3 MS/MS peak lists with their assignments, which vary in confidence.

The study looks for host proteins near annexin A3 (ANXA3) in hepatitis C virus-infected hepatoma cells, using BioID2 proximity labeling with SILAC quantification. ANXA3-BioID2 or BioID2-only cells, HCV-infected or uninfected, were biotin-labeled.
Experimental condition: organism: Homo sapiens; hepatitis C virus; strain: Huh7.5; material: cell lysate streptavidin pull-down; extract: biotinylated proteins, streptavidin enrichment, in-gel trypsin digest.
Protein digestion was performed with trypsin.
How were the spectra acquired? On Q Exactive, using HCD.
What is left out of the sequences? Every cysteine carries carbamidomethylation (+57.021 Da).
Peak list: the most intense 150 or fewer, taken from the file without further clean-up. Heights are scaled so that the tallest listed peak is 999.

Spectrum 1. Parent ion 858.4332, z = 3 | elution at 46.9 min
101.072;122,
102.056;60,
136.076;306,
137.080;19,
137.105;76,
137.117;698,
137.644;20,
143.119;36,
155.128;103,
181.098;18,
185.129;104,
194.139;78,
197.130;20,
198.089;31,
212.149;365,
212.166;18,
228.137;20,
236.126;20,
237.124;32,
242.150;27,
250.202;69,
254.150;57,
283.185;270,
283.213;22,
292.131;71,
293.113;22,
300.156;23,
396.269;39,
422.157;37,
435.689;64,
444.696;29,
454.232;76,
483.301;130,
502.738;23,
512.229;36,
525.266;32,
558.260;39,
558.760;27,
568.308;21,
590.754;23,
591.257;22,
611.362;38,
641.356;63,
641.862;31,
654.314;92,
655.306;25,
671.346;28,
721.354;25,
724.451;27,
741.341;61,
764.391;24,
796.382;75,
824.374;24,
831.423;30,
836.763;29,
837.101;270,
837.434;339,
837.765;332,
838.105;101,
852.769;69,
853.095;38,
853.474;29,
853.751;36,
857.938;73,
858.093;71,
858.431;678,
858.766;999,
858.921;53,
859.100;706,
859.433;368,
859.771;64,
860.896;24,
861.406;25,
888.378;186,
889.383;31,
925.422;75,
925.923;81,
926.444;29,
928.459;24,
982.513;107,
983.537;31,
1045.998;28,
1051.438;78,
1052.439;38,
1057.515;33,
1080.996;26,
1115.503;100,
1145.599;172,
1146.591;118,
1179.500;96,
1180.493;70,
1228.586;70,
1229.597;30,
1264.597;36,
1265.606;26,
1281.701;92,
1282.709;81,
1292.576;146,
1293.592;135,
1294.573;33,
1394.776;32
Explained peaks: y1 155.128; y2 212.149; y3 283.185; y4 396.269; y5 483.301; y5^2 242.150; y6 611.362; y7 724.451; y8 853.474; y10 1145.599; y11 1281.701; y11^2 641.356; y12 1394.776; b2 254.150; b4 454.232; b5 525.266; b6 654.314; b7 741.341; b8 888.378; b8^2 444.696; b9 1051.438; b10 1179.500; b11 1292.576; b13^2 796.382; b14^2 860.896; b15^2 925.422; b17^2 1045.998; y1-H2O 137.117; y2-H2O 194.139; b2-NH3 237.124; b8-CH4SO 824.374; b8-H2O^2 435.689; b10-CH4SO 1115.503; b11-CH4SO 1228.586; b18-NH3^2 1080.996; p-CH4SO^3 837.101; p-NH3^3 852.769; p^3 858.431; internal LA 185.129; internal IK[Label:13C(6)15N(2)] 250.202; internal YQ 292.131; internal YE 293.113; internal YEE 422.157; imm(Q) 101.072; imm(E) 102.056; imm(Y) 136.076; imm(Y) M+1 137.080; y11^2 M+1 641.862; p-CH4SO^3 M+1 837.434; p-CH4SO^3 M+2 837.765; p-CH4SO^3 M+3 838.105; p^3 M+1 858.766; p^3 M+2 859.100; p^3 M+3 859.433; b8 M+1 889.383; b15^2 M+1 925.923; b9 M+1 1052.439; b11-CH4SO M+1 1229.597; y11 M+1 1282.709
Candidate sequences: {"SR[Label:13C(6)15N(4)]AEAESM[Oxidation]YQIK[Label:13C(6)15N(2)]YEELQSLAGK[Label:13C(6)15N(2)]": "99%"}
Modified residues: a heavy SILAC label on R2, oxidation on M8, a heavy SILAC label on K12 and a heavy SILAC label on K22 | Molecular formula: C91[13C]18H175N21[15N]8O39S | Calculated monoisotopic mass: 2572.2689 Da | Protein: Keratin, type II cytoskeletal 8 (KRT8, P05787) | Order not fixed by the main ion series: S1-R2, A3-E4

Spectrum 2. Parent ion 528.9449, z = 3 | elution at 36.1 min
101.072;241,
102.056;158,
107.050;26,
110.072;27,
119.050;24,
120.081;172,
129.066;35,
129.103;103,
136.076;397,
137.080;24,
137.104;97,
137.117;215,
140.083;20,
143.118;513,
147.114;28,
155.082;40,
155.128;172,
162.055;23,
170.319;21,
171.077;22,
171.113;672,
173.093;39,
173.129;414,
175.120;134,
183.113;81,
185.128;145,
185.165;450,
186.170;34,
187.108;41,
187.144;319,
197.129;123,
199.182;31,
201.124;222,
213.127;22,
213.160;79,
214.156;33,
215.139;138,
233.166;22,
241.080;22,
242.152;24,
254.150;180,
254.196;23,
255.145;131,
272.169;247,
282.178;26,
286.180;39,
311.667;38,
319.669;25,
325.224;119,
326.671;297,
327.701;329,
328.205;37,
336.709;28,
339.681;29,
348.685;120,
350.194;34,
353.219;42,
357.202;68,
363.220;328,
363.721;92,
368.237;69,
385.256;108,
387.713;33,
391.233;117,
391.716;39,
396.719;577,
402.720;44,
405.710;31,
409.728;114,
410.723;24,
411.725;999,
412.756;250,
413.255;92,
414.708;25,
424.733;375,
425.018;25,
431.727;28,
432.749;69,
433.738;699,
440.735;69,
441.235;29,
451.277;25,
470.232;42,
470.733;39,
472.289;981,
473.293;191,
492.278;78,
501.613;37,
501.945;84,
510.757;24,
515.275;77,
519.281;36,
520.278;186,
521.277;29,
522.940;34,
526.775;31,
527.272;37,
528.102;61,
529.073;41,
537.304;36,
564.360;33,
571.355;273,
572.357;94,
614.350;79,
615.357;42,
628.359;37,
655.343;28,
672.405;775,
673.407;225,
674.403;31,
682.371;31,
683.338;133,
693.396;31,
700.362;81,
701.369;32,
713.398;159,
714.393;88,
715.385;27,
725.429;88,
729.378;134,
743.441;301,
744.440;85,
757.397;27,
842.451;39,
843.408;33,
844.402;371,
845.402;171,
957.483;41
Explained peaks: y1 155.128; y2 254.196; y3 368.237; y4 515.275; y5 628.359; y6 757.397; b2 242.152; b4 537.304; b5 700.362; b6^2 414.708; b7 957.483; y1-H2O 137.117; y4-CH4SO 451.277; y5-CH4SO 564.360; b3-NH3 391.233; b4-NH3 520.278; b5-NH3 683.338; b6-H2O^2 405.710; b7-H2O^2 470.232; b8-H2O^2 526.775; b8-NH3^2 527.272; a1 101.072; a2 214.156; p-H2O^3 522.940; imm(E) 102.056; imm(Y) 136.076; imm(Y) M+1 137.080; b7-H2O^2 M+1 470.733; b4-NH3 M+1 521.277; b5 M+1 701.369
Candidate sequences: {"QLR[Label:13C(6)15N(4)]EYQELM[Oxidation]NVK[Label:13C(6)15N(2)]": "65%"}

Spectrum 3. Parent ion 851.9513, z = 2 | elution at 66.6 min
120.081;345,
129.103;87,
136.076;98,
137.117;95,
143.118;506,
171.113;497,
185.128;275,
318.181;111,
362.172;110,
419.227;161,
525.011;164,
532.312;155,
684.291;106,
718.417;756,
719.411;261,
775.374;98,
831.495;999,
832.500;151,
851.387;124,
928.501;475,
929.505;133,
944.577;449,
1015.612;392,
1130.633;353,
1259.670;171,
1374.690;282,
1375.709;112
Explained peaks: y1 185.128; y3 419.227; y4 532.312; y6 718.417; y7 831.495; y8 944.577; y9 1015.612; y10 1130.633; y11 1259.670; y12 1374.690; b2 171.113; a2 143.118; imm(Y) 136.076; y7 M+1 832.500
Candidate sequences: {"GLGTDEDAIISVLAYR[Label:13C(6)15N(4)]": "99%"}
Modified residues: a heavy SILAC label on R16 | Molecular formula: C68[13C]6H121N15[15N]4O26 | Calculated monoisotopic mass: 1701.8813 Da | Protein: Annexin A4 (ANXA4, P09525) | Order not fixed by the main ion series: G1-L2, G3-T4, S11-V12, A14-Y15